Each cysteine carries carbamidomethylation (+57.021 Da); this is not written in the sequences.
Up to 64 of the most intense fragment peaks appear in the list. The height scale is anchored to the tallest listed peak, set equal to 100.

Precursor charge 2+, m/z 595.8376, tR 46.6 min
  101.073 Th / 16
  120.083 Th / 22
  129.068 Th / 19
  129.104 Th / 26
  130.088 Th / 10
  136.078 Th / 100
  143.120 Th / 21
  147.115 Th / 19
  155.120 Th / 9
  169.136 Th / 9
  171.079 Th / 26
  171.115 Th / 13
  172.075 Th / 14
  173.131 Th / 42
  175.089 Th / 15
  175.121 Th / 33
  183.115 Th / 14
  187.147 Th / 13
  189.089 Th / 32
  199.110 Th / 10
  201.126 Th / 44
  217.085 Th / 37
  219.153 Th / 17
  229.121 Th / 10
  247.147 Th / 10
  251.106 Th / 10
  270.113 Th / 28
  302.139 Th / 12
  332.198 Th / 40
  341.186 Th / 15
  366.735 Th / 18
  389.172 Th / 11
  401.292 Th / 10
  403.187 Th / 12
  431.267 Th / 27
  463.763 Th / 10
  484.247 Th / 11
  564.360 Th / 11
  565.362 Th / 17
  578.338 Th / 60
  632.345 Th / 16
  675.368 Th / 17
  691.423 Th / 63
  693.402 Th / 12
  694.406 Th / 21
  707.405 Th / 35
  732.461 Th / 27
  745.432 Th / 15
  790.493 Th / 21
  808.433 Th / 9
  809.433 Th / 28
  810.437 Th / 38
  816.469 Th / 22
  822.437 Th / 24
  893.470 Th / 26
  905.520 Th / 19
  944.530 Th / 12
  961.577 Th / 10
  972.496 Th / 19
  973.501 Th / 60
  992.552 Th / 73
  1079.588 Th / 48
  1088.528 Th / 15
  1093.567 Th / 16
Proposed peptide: VFQAIEAGLSR
Reliability: highly likely
Alternatives: -
Elemental formula: C53H87N15O16
Precursor mass error: +12.7 ppm
Backbone bonds with an ion: 5 of 10
Observed mass: 1189.661 Da
Order taken from the database: V1-F2, E6-S10
Interpreted peaks:
  101.073 Th / 16 (Imm-Q)
  120.083 Th / 22 (Imm-F)
  129.068 Th / 19 (n/a)
  129.104 Th / 26 (n/a)
  130.088 Th / 10 (n/a)
  136.078 Th / 100 (n/a)
  143.120 Th / 21 (n/a)
  147.115 Th / 19 (n/a)
  155.120 Th / 9 (n/a)
  169.136 Th / 9 (n/a)
  171.079 Th / 26 (n/a)
  171.115 Th / 13 (n/a)
  172.075 Th / 14 (n/a)
  173.131 Th / 42 (n/a)
  175.089 Th / 15 (n/a)
  175.121 Th / 33 (y1)
  183.115 Th / 14 (n/a)
  187.147 Th / 13 (n/a)
  189.089 Th / 32 (n/a)
  199.110 Th / 10 (n/a)
  201.126 Th / 44 (n/a)
  217.085 Th / 37 (n/a)
  219.153 Th / 17 (a2)
  229.121 Th / 10 (n/a)
  247.147 Th / 10 (b2)
  251.106 Th / 10 (n/a)
  270.113 Th / 28 (n/a)
  302.139 Th / 12 (n/a)
  332.198 Th / 40 (n/a)
  341.186 Th / 15 (n/a)
  366.735 Th / 18 (n/a)
  389.172 Th / 11 (n/a)
  401.292 Th / 10 (n/a)
  403.187 Th / 12 (n/a)
  431.267 Th / 27 (n/a)
  463.763 Th / 10 (y9-H2O 2+)
  484.247 Th / 11 (n/a)
  564.360 Th / 11 (n/a)
  565.362 Th / 17 (n/a)
  578.338 Th / 60 (n/a)
  632.345 Th / 16 (y6)
  675.368 Th / 17 (n/a)
  691.423 Th / 63 (n/a)
  693.402 Th / 12 (n/a)
  694.406 Th / 21 (n/a)
  707.405 Th / 35 (n/a)
  732.461 Th / 27 (n/a)
  745.432 Th / 15 (y7)
  790.493 Th / 21 (n/a)
  808.433 Th / 9 (n/a)
  809.433 Th / 28 (n/a)
  810.437 Th / 38 (n/a)
  816.469 Th / 22 (y8)
  822.437 Th / 24 (n/a)
  893.470 Th / 26 (n/a)
  905.520 Th / 19 (n/a)
  944.530 Th / 12 (y9)
  961.577 Th / 10 (n/a)
  972.496 Th / 19 (n/a)
  973.501 Th / 60 (n/a)
  992.552 Th / 73 (n/a)
  1079.588 Th / 48 (n/a)
  1088.528 Th / 15 (n/a)
  1093.567 Th / 16 (n/a)
Likely interfering peptide: TDYDEYLIR, charge 2, m/z 594.29; its peaks: b2 217.09, y3 401.29, y4 564.36, y5 693.40, y6 808.43

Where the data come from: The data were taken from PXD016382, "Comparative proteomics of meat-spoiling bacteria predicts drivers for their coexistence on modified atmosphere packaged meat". Digestion of the proteins employed trypsin. Fragmentation was carried out by HCD, with Q Exactive HF-X as the instrument.